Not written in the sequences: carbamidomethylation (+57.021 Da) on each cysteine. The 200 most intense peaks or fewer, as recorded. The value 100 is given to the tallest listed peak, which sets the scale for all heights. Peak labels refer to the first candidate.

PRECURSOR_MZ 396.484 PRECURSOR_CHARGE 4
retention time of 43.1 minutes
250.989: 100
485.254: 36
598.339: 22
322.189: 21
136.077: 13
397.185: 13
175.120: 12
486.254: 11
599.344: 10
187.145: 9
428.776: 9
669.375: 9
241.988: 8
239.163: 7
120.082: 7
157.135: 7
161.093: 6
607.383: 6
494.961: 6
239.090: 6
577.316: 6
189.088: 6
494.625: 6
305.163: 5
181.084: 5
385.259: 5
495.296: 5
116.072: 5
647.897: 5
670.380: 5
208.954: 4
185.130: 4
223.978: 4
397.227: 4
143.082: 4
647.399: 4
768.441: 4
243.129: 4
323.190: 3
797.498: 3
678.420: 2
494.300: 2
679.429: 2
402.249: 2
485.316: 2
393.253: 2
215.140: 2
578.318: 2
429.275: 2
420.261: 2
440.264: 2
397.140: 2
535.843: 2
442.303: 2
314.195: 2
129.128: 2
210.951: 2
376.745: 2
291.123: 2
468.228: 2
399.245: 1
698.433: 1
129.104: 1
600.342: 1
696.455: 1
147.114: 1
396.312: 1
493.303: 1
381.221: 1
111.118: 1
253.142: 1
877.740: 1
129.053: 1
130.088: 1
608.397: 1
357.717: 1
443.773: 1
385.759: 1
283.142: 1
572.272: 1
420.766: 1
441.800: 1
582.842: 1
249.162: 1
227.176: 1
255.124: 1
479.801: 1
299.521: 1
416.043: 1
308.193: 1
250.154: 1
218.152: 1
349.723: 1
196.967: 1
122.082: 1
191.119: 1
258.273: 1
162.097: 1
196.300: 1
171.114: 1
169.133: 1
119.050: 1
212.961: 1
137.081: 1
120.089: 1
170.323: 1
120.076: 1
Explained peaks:
175.120 y1+ +R
322.189 y2+ +F
485.254 y3+ +Y
243.129 y3++
598.339 y4+ +L
669.375 y5+ +A
768.441 y6+ +V
647.399 y10++
494.625 y12+++ +ST
189.088 b2+ +TS
305.163 y2-NH3+
468.228 y3-NH3+
161.093 a2+
120.082 immonium F
136.077 immonium Y
137.081 immonium Y iso1
162.097 a2+ iso1
323.190 y2+ iso1
486.254 y3+ iso1
494.961 y12+++ iso1
495.296 y12+++ iso2
599.344 y4+ iso1
600.342 y4+ iso2
647.897 y10++ iso1
670.380 y5+ iso1
Plausible peptides: {"TSTIRKQVALYFR": "99%"}
Molecular formula: C72H119N21O19; Calculated mass: 1581.8991 Da; Share of listed intensity explained: 41%; Bonds covered: 9 of 12; Source protein: Nuclear receptor subfamily 2 group E member 1 (NR2E1, Q9Y466); Protein's organism: Homo sapiens; Measured neutral mass: 1581.907 Da; Order not fixed by the main ion series: I4-Q7

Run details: This one is from Homo sapiens. Enzyme used for proteolysis: trypsin. MS2 fragmentation method: HCD.